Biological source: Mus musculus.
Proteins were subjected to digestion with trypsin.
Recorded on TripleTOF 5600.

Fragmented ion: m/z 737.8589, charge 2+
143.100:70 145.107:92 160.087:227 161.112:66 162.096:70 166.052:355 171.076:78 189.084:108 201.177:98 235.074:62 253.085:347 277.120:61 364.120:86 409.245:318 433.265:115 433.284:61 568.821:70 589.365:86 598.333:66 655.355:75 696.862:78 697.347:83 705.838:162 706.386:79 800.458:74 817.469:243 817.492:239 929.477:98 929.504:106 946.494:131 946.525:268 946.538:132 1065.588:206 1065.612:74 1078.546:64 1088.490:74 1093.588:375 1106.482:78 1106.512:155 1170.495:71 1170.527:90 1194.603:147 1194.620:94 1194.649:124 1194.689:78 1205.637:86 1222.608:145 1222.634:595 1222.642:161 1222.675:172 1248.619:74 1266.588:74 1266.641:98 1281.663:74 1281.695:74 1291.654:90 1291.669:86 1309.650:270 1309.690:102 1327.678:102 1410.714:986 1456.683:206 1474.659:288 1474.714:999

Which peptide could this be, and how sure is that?
  (itraq8)-QRIDEFESM(ox) - 0.99

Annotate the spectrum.
prec	1474.71
b7	1222.63
b6	1093.59
y1	166.05
y2	253.09
b4^2	409.25
b8	1309.65
b5	946.53
b4	817.49
b1	433.27
b5-NH3	929.50
b8-H2O	1291.65
b2	589.37
y3-H2O	364.12
b4-NH3	800.46
a8	1281.66
y2-H2O	235.07

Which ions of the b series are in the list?
b1, b2, b4, b5, b6, b7 and b8.